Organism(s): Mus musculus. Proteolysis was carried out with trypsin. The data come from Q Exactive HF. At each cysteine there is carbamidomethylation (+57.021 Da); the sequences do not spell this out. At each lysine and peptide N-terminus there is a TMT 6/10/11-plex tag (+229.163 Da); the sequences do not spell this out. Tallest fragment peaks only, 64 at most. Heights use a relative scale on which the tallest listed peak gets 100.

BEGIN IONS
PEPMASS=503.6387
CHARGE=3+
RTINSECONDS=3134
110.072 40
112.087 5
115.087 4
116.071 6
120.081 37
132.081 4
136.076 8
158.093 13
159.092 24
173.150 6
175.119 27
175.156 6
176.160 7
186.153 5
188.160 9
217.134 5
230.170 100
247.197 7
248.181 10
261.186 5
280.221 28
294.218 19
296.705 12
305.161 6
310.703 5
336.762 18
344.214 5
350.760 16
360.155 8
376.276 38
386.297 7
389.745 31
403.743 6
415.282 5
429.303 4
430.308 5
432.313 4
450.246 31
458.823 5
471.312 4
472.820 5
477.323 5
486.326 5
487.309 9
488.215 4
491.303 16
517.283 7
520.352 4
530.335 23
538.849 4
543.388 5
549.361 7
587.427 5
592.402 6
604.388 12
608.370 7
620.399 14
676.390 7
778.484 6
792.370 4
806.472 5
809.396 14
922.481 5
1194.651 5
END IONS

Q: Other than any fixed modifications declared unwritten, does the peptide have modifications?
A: Nope.

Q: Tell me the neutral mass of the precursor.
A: With 1.00728 as the proton mass, (m/z − 1.00728) × 3 = 1507.894 Da.

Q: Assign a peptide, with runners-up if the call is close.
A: {"KLPFDQFR": "confident"}

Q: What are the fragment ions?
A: y1 175.12, y3 450.25, y6 809.40, y7 922.48, b1 587.43, b1++ 294.22, b2++ 350.76, b4++ 472.82, b5++ 530.34, y1-NH3 158.09, y2-NH3 305.16, y6-NH3 792.37, internal PFD 360.16, internal PFDQ 488.22, imm(R-NH3) 112.09, imm(F) 120.08, tag ion 230.17